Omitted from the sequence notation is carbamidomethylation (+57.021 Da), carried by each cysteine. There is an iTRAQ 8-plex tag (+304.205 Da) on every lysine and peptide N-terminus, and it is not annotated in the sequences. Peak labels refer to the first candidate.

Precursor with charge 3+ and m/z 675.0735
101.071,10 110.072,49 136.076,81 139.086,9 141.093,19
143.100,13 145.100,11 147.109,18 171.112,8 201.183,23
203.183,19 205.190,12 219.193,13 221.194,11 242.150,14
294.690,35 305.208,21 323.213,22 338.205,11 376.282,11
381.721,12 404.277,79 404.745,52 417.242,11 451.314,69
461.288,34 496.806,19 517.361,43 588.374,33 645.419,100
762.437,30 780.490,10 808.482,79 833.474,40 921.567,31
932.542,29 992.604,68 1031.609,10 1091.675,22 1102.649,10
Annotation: y1 +K = 451.314, y2 +H = 588.374, y2 2+ = 294.690, y3 2+ +S = 338.205, y4 +S = 762.437, y4 2+ = 381.721, y5 +A = 833.474, y5 2+ = 417.242, y6 +V = 932.542, y7 +V = 1031.609, y8 +A = 1102.649, b1 +V = 404.277, b2 +I = 517.361, b3 +Q = 645.419, b4 +Y = 808.482, b5 +L = 921.567, b6 +A = 992.604, b7 +V = 1091.675, a1 = 376.282, a4 = 780.490, internal AV = 171.112, internal IQ = 242.150, imm. Q = 101.071, imm. H = 110.072, imm. Y = 136.076
Sequence: VIQYLAVVASSHK
Match confidence: 99%
Could also be: -
Mods: only the fixed ones
Monoisotopic mass: 2022.2087 Da
Precursor error: -5.0 ppm
Bond coverage: 12 of 12
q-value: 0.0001
Protein match: Myosin-11 (MYH11, P35749)
Residues: 191-203
Taxon: Homo sapiens
Observed mass: 2022.199 Da
Order taken from the database: none

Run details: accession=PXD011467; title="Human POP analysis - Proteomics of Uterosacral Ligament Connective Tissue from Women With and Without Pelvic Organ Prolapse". Organism(s): Homo sapiens. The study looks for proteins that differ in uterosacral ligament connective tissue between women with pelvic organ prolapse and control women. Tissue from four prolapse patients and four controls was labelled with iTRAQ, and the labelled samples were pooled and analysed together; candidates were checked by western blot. enzyme=trypsin. The instrument in this experiment was Q Exactive.